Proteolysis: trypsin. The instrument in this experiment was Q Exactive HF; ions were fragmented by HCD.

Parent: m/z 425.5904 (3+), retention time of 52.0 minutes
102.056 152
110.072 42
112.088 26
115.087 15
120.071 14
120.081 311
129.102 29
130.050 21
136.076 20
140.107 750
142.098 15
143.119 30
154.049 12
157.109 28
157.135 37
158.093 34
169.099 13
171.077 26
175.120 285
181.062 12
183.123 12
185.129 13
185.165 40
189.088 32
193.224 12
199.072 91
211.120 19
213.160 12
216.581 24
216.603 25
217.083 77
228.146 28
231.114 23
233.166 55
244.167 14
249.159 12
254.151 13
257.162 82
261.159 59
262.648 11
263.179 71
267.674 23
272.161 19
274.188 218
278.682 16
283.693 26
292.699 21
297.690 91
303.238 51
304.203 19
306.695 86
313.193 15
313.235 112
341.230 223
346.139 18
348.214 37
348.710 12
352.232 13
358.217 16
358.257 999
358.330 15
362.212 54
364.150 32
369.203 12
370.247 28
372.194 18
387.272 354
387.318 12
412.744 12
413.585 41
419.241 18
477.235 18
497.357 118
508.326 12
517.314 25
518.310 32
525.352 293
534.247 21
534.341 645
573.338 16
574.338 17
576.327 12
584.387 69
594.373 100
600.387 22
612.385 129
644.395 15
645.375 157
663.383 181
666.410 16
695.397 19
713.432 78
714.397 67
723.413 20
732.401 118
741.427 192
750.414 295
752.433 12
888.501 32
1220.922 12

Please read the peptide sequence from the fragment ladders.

Precursor: m/z 425.5904; charge: 3+; neutral mass: 1273.749 Da.

y ions read from the C-terminal end; the starting point is water plus a proton (19.018):
y1 175.120: +156.102 = R
y2 274.188: +99.068 = V
y3 387.272: +113.084 = L/I
y4 534.341: +147.069 = F
y5 663.383: +129.042 = E
y6 750.414: +87.031 = S
Interval from the last y ion to the full peptide (MH+): 524.34 = a gap that this step does not resolve

b series, reading in from the N-terminus, initial value a proton (1.007):
b2 228.146: +227.139 = possibly A + R, or L/I + N, or Q + V (order not shown)
b3 341.230: +113.084 = L/I
b 525.352: +184.122 = possibly A + L/I (order not shown)
b 612.385: +87.033 = S
b 741.427: +129.042 = E
b 888.501: +147.074 = F
Last b ion to MH+ minus water: 368.25 = a gap that this step does not resolve

That gives <227.139>L<184.122>SEFLVR; these steps do not settle the rest. L is written for L/I.

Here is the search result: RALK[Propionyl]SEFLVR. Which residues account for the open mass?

Gap 227.139 -> RA (227.138)
Gap 184.122 -> K[Propionyl] (184.121)
Its calculated mass is 1273.751 Da, and the precursor gives 1273.749.

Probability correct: 90%
Marked peaks: 102.056: immonium E, 112.088: immonium R-NH3, 120.081: immonium F, 157.109: y1-H2O, 157.135: int AL-CO, 158.093: y1-NH3, 175.120: y1, 185.129: int AL, 185.165: int LV-CO, 189.088: int SE-CO, 199.072: int SE-H2O, 211.120: b2-NH3, 213.160: int LV, 217.083: int SE, 228.146: b2, 233.166: int FL-CO, 244.167: int K[Propionyl]S-CO, 254.151: int K[Propionyl]S-H2O, 257.162: y2-NH3, 261.159: int FL, 263.179: b4(2+), 267.674: y4(2+), 272.161: int K[Propionyl]S, 274.188: y2, 297.690: b5-H2O(2+), 306.695: b5(2+), 313.235: a3, 341.230: b3, 346.139: int SEF-H2O, 362.212: b6-H2O(2+), 364.150: int SEF, 370.247: y3-NH3, 387.272: y3, 477.235: int SEFL, 497.357: a4, 508.326: b4-NH3, 517.314: y4-NH3, 525.352: b4, 534.341: y4, 584.387: a5, 594.373: b5-H2O, 612.385: b5, 645.375: y5-H2O, 663.383: y5, 713.432: a6, 723.413: b6-H2O, 732.401: y6-H2O, 741.427: b6, 750.414: y6, 888.501: b7